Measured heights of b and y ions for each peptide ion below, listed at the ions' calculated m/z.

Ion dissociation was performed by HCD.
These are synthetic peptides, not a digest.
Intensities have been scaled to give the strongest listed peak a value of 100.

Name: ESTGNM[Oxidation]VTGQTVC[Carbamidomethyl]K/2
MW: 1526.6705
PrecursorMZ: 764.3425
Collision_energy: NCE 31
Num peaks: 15
147.113 100 y1
217.082 36 b2
375.151 26 b4
446.731 2 y8++
605.781 11 y11++
636.229 7 b6
692.340 12 y6
699.821 11 y13++
793.387 2 y7
836.345 6 b8
1021.425 10 b10
1039.491 7 y9
1153.534 3 y10
1210.555 14 y11
1221.542 5 b12

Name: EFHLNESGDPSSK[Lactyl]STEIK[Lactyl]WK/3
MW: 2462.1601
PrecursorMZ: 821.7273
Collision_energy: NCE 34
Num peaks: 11
147.113 42 y1
333.192 73 y2
414.177 66 b3
533.308 65 y3
646.392 43 y4
717.877 22 y11++
770.347 18 b6
876.483 25 y6
963.515 76 y7
1029.427 100 b9
1163.631 25 y8

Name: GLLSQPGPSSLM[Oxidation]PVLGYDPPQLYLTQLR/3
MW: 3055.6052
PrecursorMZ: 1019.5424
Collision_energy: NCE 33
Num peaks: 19
171.113 15 b2
175.119 24 y1
284.197 21 b3
288.203 6 y2
371.229 14 b4
416.262 8 y3
499.287 9 b5
517.309 9 y4
566.330 5 y9++
614.856 50 y10++
630.393 6 y5
793.457 21 y6
906.541 17 y7
1034.599 10 y8
1131.652 17 y9
1184.598 10 b12
1202.633 21 y21++
1228.705 100 y10
1563.817 7 y13

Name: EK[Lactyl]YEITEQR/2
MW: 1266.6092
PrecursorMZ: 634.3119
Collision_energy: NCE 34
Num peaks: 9
175.119 73 y1
303.178 25 y2
330.166 30 b2
432.220 8 y3
493.229 7 b3
533.268 48 y4
646.352 40 y5
775.394 51 y6
938.458 100 y7

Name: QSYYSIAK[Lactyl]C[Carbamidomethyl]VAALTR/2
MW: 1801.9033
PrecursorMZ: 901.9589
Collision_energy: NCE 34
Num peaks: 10
175.119 72 y1
216.098 72 b2
276.167 35 y2
379.161 100 b3
389.251 47 y3
460.288 71 y4
531.325 72 y5
542.225 9 b4
630.393 53 y6
1013.494 6 b8

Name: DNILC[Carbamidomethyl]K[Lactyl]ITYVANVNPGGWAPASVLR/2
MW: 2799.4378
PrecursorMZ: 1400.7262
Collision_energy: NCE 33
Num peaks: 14
175.119 32 y1
230.077 33 b2
343.161 39 b3
456.245 24 b4
642.393 67 y6
713.430 22 y7
845.927 19 b14++
956.531 21 y9
1110.605 100 y11
1224.648 99 y12
1323.717 33 y13
1437.760 43 y14
1508.797 81 y15
1607.865 34 y16

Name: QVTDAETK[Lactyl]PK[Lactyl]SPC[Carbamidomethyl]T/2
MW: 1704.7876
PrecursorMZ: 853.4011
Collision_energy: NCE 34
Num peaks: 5
228.134 62 b2
329.182 100 b3
644.289 38 b6
745.336 52 b7
945.452 82 b8

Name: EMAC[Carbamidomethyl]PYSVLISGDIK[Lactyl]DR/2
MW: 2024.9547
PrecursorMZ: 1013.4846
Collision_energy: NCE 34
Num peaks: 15
175.119 54 y1
261.090 18 b2
290.146 4 y2
332.127 17 b3
490.262 7 y3
603.346 38 y4
718.373 4 y5
775.394 21 y6
862.427 78 y7
975.511 52 y8
1088.595 76 y9
1187.663 34 y10
1274.695 38 y11
1437.758 16 y12
1534.811 100 y13

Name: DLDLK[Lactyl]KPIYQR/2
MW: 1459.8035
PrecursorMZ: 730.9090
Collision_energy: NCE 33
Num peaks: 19
175.119 16 y1
229.118 17 b2
303.178 4 y2
344.145 46 b3
402.740 2 y6++
457.229 9 b4
466.241 6 y3
502.798 6 y7++
559.340 8 y8++
579.325 2 y4
616.854 8 y9++
657.345 4 b5
673.396 5 y10++
676.378 100 y5
804.473 50 y6
882.493 1 b7
1004.589 31 y7
1117.673 9 y8
1232.700 12 y9

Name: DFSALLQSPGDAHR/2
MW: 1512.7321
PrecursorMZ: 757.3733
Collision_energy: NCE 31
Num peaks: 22
175.119 45 y1
263.103 11 b2
312.178 2 y2
350.135 9 b3
383.215 9 y3
421.172 9 b4
434.207 1 y8++
498.242 100 y4
534.256 14 b5
555.263 4 y5
626.326 5 y12++
647.340 3 b6
652.316 16 y6
699.860 2 y13++
739.348 67 y7
862.430 1 b8
867.407 22 y8
980.491 22 y9
1016.505 4 b10
1093.575 10 y10
1164.612 2 y11
1251.644 1 y12

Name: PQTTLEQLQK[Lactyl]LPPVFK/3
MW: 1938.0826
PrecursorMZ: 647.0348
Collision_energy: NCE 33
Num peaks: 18
147.113 9 y1
197.128 11 y3++
226.119 13 b2
294.181 26 y2
327.166 12 b3
428.214 7 b4
490.302 14 y4
541.298 10 b5
587.355 100 y5
620.333 4 b10++
670.341 11 b6
700.439 19 y6
798.399 12 b7
900.555 14 y7
911.483 5 b8
1028.614 4 y8
1039.542 6 b9
1141.698 2 y9

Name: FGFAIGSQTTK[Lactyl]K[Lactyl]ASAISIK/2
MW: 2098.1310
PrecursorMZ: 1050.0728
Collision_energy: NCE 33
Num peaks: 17
147.113 25 y1
205.097 30 b2
260.197 7 y2
347.229 55 y3
352.166 100 b3
423.203 62 b4
460.313 25 y4
531.350 21 y5
618.382 34 y6
689.419 34 y7
889.535 39 y8
1089.651 24 y9
1190.699 17 y10
1291.747 31 y11
1506.837 12 y13
1563.859 67 y14
1676.943 13 y15

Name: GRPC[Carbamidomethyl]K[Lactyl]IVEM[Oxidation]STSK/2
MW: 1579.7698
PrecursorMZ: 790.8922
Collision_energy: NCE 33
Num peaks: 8
147.113 48 y1
214.130 50 b2
234.145 100 y2
335.193 35 y3
422.225 38 y4
569.260 21 y5
698.303 14 y6
797.371 17 y7